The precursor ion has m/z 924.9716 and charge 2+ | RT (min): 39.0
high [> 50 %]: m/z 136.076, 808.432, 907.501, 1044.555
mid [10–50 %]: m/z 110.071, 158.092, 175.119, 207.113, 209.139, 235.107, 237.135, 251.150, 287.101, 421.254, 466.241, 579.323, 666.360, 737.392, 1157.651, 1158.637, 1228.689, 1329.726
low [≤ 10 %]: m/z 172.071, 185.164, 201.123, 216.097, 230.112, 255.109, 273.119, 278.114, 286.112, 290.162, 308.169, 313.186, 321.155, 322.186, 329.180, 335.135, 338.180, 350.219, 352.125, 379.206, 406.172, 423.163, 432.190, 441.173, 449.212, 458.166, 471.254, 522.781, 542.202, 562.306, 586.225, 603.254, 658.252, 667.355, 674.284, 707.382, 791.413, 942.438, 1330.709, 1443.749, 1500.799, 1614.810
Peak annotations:
175.119	y1 +R
338.180	y2 +Y
466.241	y3 +Q
579.323	y4 +L
666.360	y5 +S
737.392	y6 +A
808.432	y7 +A
907.501	y8 +V
1044.555	y9 +H
522.781	y9++
1157.651	y10 +L
1228.689	y11 +A
1329.726	y12 +T
1443.749	y13 +N
1500.799	y14 +G
1614.810	y15 +N
235.107	b2 +AY
406.172	b4 +NG
942.438	b9
158.092	y1-NH3
449.212	y3-NH3
562.306	y4-NH3
791.413	y7-NH3
603.254	b6-H2O
674.284	b7-H2O
207.113	a2
321.155	a3
172.071	int NG
201.123	int SL
209.139	int HV-CO
216.097	int NT
230.112	int AAS
237.135	int HV
251.150	int LH
255.109	int GNT-H2O
273.119	int GNT
278.114	int YN
308.169	int HVA
322.186	int ALH
329.180	int SLQ
335.135	int YNG
350.219	int LHV
379.206	int HVAA
421.254	int ALHV
110.071	imm(H)
136.076	imm(Y)
Candidate sequences:
- AYNGNTALHVAASLQYR (99%)
Modified residues: none
Formula: C81H125N25O25
Calculated monoisotopic mass: 1847.9278 Da
Share of listed intensity explained: 86%
Backbone bonds with an ion: 15 of 16

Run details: The sample: run type: standard. Which fragmentation method? HCD. The sample consists of synthetic peptides.